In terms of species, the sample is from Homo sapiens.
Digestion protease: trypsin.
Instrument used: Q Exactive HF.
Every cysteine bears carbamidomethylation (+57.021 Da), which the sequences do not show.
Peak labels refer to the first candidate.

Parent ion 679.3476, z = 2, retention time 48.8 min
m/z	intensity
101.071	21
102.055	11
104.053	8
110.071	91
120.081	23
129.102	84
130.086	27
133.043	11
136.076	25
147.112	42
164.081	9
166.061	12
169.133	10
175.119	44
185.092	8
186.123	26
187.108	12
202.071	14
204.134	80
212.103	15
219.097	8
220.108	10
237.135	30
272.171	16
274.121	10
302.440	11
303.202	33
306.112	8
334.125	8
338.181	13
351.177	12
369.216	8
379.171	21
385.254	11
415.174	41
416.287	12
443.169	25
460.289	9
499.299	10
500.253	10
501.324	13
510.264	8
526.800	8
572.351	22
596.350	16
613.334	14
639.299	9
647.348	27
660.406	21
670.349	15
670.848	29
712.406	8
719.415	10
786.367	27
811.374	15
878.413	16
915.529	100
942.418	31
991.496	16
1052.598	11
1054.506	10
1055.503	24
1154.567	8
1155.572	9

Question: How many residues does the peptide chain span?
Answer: It contains 13 residues.

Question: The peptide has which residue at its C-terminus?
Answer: Lysine, symbol K.

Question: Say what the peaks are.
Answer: 147.112 [y1 +K], 204.134 [y2 +G], 303.202 [y3 +V], 416.287 [y4 +L], 719.415 [y7 +TAM], 915.529 [y9 +PV], 1052.598 [y10 +H], 526.800 [y10^2+], 306.112 [b3 +ASM(+15.99)], 443.169 [b4 +H], 639.299 [b6 +PV], 811.374 [b8 +TA], 942.418 [b9 +M], 1055.503 [b10 +L], 1154.567 [b11 +V], 129.102 [y1-H2O], 130.086 [y1-NH3], 186.123 [y2-H2O], 187.108 [y2-NH3], 379.171 [b4-CH4SO], 878.413 [b9-CH4SO], 991.496 [b10-CH4SO], 415.174 [a4], 647.348 [prec-CH4SO^2+], 670.349 [prec-H2O^2+], 369.216 [int PVTA], 500.253 [int PVTAM], 613.334 [int PVTAML], 104.053 [M immonium], 110.071 [H immonium], 1155.572 [b11 isotope]

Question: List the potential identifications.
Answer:
  ASM(+15.99)HPVTAMLVGK (90%)

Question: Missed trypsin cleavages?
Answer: None present.

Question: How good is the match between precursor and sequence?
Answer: Theory gives m/z 679.3520; the error is then -6.4 ppm.

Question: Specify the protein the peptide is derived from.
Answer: Leukotriene A-4 hydrolase (LTA4H, P09960), residues 594 to 606.

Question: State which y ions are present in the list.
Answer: y1, y2, y3, y4, y7, y9 and y10.